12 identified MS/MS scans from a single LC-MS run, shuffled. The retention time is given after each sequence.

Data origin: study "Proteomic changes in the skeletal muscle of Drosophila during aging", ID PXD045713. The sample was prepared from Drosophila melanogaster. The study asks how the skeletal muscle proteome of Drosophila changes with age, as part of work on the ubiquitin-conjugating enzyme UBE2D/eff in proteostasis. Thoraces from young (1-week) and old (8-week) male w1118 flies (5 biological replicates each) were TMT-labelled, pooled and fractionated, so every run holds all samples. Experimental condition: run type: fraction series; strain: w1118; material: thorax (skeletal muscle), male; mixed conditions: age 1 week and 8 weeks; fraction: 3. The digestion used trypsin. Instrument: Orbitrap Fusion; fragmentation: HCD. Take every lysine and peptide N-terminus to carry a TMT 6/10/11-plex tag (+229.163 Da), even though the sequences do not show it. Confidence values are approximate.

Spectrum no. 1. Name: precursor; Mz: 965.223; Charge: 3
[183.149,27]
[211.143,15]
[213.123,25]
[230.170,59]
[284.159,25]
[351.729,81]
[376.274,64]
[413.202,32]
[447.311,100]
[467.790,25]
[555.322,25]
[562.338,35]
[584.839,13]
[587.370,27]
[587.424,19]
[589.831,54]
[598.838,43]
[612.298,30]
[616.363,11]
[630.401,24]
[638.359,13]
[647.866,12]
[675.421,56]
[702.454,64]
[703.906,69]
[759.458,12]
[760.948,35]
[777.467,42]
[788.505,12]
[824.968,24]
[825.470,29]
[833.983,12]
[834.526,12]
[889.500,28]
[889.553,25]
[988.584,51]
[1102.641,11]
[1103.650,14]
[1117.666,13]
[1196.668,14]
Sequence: KDPYFSPILEQLDTILDAK
How sure: 99%
Peak annotations: {"447.311": "y2", "351.729": "b2++", "703.906": "b8++", "702.454": "b2", "376.274": "y1", "230.170": "whole tag", "675.421": "y4", "589.831": "b6-H2O++", "598.838": "b6++", "562.338": "y3", "825.470": "b10++ M+1", "183.149": "int PI-CO", "555.322": "b5++", "889.553": "y6", "824.968": "b10++", "587.424": "b1", "211.143": "int PI", "1196.668": "b6", "638.359": "b7-H2O++", "1117.666": "y8", "788.505": "y5"}
Eluted at 143.9 min

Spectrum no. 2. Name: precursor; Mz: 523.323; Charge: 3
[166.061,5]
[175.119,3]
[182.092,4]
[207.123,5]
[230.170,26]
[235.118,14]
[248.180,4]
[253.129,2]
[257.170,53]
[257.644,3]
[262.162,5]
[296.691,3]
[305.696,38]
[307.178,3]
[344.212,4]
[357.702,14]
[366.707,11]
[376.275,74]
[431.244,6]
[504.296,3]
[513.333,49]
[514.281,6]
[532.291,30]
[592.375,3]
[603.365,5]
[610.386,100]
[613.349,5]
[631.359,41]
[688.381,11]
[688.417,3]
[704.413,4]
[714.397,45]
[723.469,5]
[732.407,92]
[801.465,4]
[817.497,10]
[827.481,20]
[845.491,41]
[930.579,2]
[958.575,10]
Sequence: NSTVTLLPHK
How sure: 99%
Peak annotations: {"610.386": "y3", "732.407": "b5", "376.275": "y1", "257.170": "y2++", "513.333": "y2", "714.397": "b5-H2O", "845.491": "b6", "631.359": "b4", "305.696": "y3++", "532.291": "b3", "230.170": "whole tag", "827.481": "b6-H2O", "235.118": "int PH", "958.575": "b7", "817.497": "a6", "514.281": "b3-H2O", "431.244": "b2", "603.365": "a4", "207.123": "int PH-CO", "723.469": "y4", "613.349": "b4-H2O", "704.413": "a5", "344.212": "b1", "592.375": "y3-H2O", "504.296": "a3", "930.579": "a7"}
Eluted at 55.4 min

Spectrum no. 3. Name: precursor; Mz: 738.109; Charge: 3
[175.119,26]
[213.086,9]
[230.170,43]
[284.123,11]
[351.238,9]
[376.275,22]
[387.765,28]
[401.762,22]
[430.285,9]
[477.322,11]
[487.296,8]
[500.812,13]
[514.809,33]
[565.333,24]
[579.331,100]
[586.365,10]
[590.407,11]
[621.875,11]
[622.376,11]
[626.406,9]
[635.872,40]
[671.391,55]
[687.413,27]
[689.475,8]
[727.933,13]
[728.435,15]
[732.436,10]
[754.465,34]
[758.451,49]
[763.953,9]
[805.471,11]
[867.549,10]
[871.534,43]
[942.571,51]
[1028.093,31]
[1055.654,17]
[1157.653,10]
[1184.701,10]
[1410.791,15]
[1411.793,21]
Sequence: KNTPEEIALATVQALR
How sure: 99%
Peak annotations: {"579.331": "b6++", "671.391": "b8++", "942.571": "y9", "758.451": "y7", "230.170": "whole tag", "871.534": "y8", "635.872": "b7++", "514.809": "b5++", "687.413": "y6", "175.119": "y1", "401.762": "b3++", "1411.793": "y13 M+1", "1055.654": "y10", "1410.791": "y13", "728.435": "b9++ M+1", "727.933": "b9++", "586.365": "y5", "1157.653": "b6", "1184.701": "y11", "732.436": "parent-NH3+++", "351.238": "b2++", "487.296": "y4"}
Eluted at 113.4 min

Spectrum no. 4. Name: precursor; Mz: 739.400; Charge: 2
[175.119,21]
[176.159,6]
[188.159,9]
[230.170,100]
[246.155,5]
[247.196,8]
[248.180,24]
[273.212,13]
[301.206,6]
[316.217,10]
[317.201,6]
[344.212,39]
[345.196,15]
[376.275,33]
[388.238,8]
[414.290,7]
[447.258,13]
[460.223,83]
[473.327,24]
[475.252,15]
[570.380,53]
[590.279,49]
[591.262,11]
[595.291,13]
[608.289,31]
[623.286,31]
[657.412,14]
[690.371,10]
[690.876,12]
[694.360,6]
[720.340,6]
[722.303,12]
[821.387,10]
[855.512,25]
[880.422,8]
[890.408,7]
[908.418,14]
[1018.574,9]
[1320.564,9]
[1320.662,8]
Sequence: DDYPTSPPK
How sure: 99%
Peak annotations: {"230.170": "whole tag", "460.223": "b2", "570.380": "y3", "376.275": "y1", "623.286": "b3", "855.512": "y6", "473.327": "y2", "345.196": "b1", "908.418": "b6", "657.412": "y4", "595.291": "a3", "821.387": "b5", "1018.574": "y7", "880.422": "a6", "890.408": "b6-H2O", "720.340": "b4", "317.201": "a1"}
Eluted at 37.5 min

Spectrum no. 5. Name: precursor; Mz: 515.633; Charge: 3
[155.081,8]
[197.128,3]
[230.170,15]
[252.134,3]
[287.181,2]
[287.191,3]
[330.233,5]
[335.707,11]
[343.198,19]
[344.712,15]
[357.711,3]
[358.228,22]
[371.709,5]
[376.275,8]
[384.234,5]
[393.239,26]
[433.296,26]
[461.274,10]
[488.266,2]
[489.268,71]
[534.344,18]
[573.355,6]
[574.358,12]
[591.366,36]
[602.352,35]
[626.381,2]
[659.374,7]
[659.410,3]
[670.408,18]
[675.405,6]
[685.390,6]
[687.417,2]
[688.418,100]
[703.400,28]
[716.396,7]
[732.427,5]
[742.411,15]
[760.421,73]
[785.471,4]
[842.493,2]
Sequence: GAMLTGPPGTGK
How sure: 99%
Peak annotations: {"688.418": "y5", "760.421": "b6", "489.268": "b3", "591.366": "y4", "602.352": "b4", "703.400": "b5", "433.296": "y2", "393.239": "y6++", "358.228": "b2", "534.344": "y3", "670.408": "y5-H2O", "230.170": "whole tag", "742.411": "b6-H2O", "344.712": "y5++", "574.358": "a4", "335.707": "y5-H2O++", "461.274": "a3", "376.275": "y1", "155.081": "int GP", "573.355": "y4-H2O", "675.405": "a5", "685.390": "b5-H2O", "732.427": "a6", "384.234": "y6-H2O++", "330.233": "a2", "785.471": "y6", "287.191": "b1", "252.134": "int GPP", "287.181": "y4-H2O++", "842.493": "y7"}
Eluted at 53.9 min

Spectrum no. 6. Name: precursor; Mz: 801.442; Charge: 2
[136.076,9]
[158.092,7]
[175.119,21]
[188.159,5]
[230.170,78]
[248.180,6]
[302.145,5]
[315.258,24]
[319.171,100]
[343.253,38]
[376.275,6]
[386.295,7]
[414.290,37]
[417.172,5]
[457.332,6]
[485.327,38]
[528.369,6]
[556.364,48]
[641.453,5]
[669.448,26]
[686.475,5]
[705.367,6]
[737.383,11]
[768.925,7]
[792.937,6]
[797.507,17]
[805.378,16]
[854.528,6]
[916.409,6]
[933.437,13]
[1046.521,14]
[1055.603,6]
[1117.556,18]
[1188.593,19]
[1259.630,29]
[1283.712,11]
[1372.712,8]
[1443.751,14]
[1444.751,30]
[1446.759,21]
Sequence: LAAALQGGGSLDGSR
How sure: 99%
Peak annotations: {"319.171": "y3", "230.170": "whole tag", "556.364": "b4", "343.253": "b1", "485.327": "b3", "414.290": "b2", "1259.630": "y14", "669.448": "b5", "315.258": "a1", "175.119": "y1", "1188.593": "y13", "1117.556": "y12", "797.507": "b6", "805.378": "y9", "1046.521": "y11", "933.437": "y10", "1283.712": "b12", "158.092": "y1-NH3", "386.295": "a2", "916.409": "y10-NH3", "1055.603": "b10", "854.528": "b7", "457.332": "a3", "528.369": "a4", "417.172": "y4-NH3", "302.145": "y3-NH3", "641.453": "a5"}
Eluted at 61.9 min

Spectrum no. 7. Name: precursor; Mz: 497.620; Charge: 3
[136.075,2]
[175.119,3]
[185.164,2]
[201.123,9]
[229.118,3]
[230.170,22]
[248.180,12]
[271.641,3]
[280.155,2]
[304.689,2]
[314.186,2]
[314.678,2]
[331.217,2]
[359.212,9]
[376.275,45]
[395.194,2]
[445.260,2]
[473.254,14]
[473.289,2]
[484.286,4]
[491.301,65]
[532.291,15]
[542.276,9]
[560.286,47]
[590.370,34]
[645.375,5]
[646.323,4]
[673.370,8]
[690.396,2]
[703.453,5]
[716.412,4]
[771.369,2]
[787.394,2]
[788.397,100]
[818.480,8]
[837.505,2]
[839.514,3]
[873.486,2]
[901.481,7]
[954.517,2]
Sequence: ENSIDIVDK
How sure: 99%
Peak annotations: {"788.397": "b5", "491.301": "y2", "560.286": "b3", "376.275": "y1", "590.370": "y3", "230.170": "whole tag", "532.291": "a3", "473.254": "b2", "542.276": "b3-H2O", "201.123": "int SI", "359.212": "b1", "673.370": "b4", "818.480": "y5", "901.481": "b6", "645.375": "a4", "703.453": "y4", "229.118": "int ID", "331.217": "a1", "445.260": "a2", "771.369": "b5-NH3", "873.486": "a6", "473.289": "y2-H2O"}
Eluted at 57.6 min

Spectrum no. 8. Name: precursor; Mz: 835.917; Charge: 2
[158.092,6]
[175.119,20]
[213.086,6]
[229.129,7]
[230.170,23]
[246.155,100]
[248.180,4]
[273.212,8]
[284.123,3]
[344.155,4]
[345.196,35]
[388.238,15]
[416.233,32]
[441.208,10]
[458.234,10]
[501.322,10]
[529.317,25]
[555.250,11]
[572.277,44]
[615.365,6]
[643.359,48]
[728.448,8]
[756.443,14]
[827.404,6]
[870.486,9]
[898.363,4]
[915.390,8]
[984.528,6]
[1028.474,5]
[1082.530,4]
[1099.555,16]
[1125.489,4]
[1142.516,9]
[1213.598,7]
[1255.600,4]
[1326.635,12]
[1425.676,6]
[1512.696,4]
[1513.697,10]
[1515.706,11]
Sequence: DALNINNDNPDAR
How sure: 99%
Peak annotations: {"246.155": "y2", "643.359": "b4", "572.277": "y5", "345.196": "b1", "416.233": "b2", "529.317": "b3", "230.170": "whole tag", "175.119": "y1", "1099.555": "b8", "388.238": "a2", "756.443": "b5", "1326.635": "y12", "555.250": "y5-NH3", "441.208": "y4-NH3", "458.234": "y4", "501.322": "a3", "870.486": "b6", "1142.516": "y10", "915.390": "y8", "728.448": "a5", "229.129": "y2-NH3", "1213.598": "b9", "615.365": "a4", "158.092": "y1-NH3", "827.404": "parent-NH3++", "984.528": "b7", "1425.676": "b11", "213.086": "int PD", "1028.474": "y9", "344.155": "y6++", "1255.600": "y11", "898.363": "y8-NH3", "1082.530": "b8-NH3", "1125.489": "y10-NH3", "284.123": "int PDA"}
Eluted at 37.7 min

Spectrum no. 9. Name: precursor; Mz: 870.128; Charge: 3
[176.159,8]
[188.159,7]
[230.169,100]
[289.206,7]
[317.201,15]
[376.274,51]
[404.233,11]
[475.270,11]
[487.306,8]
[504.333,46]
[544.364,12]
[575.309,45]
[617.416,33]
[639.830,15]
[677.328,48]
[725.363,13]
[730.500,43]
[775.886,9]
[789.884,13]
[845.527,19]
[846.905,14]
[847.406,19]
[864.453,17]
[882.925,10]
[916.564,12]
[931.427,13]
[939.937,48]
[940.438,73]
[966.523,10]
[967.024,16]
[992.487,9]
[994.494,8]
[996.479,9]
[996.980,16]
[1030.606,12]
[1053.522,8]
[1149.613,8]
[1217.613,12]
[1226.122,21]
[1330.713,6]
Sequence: SSASDKDEGNENADLLQK
How sure: 99%
Peak annotations: {"230.169": "whole tag", "940.438": "b14++ M+1", "376.274": "y1", "677.328": "b5", "939.937": "b14++", "504.333": "y2", "575.309": "b7++", "730.500": "y4", "617.416": "y3", "847.406": "b12++ M+1", "845.527": "y5", "864.453": "parent-NH3+++", "996.980": "b15++ M+1", "967.024": "y13++ M+1", "639.830": "b8++", "317.201": "b1", "846.905": "b12++", "725.363": "b10++", "789.884": "b11++", "931.427": "b14-NH3++", "916.564": "y6", "1030.606": "y7", "475.270": "b3", "404.233": "b2", "966.523": "y13++", "996.479": "b15++", "487.306": "y2-NH3", "1149.613": "b7", "289.206": "a1", "1330.713": "y10"}
Eluted at 44.4 min

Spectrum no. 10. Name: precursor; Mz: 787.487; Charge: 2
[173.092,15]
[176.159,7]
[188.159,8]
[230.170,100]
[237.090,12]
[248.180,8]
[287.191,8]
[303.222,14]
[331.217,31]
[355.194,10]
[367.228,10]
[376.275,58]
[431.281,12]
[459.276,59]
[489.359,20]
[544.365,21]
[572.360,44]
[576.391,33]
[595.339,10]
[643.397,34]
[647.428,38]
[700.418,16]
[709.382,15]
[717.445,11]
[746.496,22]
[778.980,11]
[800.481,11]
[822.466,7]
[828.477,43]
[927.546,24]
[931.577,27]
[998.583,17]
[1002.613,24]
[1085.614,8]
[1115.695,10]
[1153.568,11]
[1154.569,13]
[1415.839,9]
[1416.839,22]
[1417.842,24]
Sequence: TQLAGQVASLK
How sure: 99%
Peak annotations: {"230.170": "whole tag", "459.276": "b2", "376.275": "y1", "572.360": "b3", "828.477": "b6", "647.428": "y4", "643.397": "b4", "576.391": "y3", "331.217": "b1", "931.577": "y7", "927.546": "b7", "1002.613": "y8", "746.496": "y5", "544.365": "a3", "489.359": "y2", "998.583": "b8", "700.418": "b5", "303.222": "a1", "431.281": "a2", "800.481": "a6", "778.980": "parent-NH3++", "1115.695": "y9", "1085.614": "b9"}
Eluted at 66.2 min

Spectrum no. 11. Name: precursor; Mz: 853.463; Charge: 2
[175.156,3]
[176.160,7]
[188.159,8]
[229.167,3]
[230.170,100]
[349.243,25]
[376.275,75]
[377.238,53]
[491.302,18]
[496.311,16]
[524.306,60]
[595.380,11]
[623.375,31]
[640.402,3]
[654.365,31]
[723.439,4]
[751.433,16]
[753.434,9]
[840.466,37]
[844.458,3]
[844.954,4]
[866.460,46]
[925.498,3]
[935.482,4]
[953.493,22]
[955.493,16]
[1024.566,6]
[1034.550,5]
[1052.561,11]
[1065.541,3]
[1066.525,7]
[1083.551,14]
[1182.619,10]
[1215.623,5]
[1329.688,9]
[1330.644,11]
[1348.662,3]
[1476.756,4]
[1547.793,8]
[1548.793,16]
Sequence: FFVQDSVYDK
How sure: 99%
Peak annotations: {"230.170": "whole tag", "376.275": "y1", "524.306": "b2", "377.238": "b1", "866.460": "b5", "840.466": "y5", "623.375": "b3", "654.365": "y3", "349.243": "a1", "953.493": "b6", "491.302": "y2", "496.311": "a2", "751.433": "b4", "955.493": "y6", "1083.551": "y7", "595.380": "a3", "1052.561": "b7", "1330.644": "b9", "1182.619": "y8", "1329.688": "y9", "753.434": "y4", "1066.525": "y7-NH3", "1024.566": "a7", "1215.623": "b8", "1034.550": "b7-H2O", "935.482": "b6-H2O", "723.439": "a4", "844.954": "parent-NH3++", "925.498": "a6", "1065.541": "y7-H2O", "844.458": "parent-H2O++"}
Eluted at 87.0 min

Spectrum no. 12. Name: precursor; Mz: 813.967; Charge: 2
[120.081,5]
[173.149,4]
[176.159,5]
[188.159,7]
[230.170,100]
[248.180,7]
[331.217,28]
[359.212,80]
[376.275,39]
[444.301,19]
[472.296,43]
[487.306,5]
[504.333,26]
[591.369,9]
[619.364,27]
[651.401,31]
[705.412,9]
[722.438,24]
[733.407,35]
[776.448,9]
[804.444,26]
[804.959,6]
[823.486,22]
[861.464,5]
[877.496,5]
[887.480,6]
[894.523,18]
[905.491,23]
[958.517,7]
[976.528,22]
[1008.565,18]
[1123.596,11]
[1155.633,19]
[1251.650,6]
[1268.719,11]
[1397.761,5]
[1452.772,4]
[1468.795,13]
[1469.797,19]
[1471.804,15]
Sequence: EIFNATAFQK
How sure: 99%
Peak annotations: {"230.170": "whole tag", "359.212": "b1", "472.296": "b2", "376.275": "y1", "733.407": "b4", "651.401": "y3", "331.217": "a1", "619.364": "b3", "804.444": "b5", "504.333": "y2", "722.438": "y4", "905.491": "b6", "976.528": "b7", "823.486": "y5", "444.301": "a2", "1155.633": "y8", "894.523": "y6", "1008.565": "y7", "1123.596": "b8", "1268.719": "y9", "591.369": "a3", "776.448": "a5", "705.412": "y4-NH3", "958.517": "b7-H2O", "1251.650": "b9", "887.480": "b6-H2O", "804.959": "parent-H2O++", "120.081": "imm. F", "487.306": "y2-NH3", "877.496": "y6-NH3"}
Eluted at 85.4 min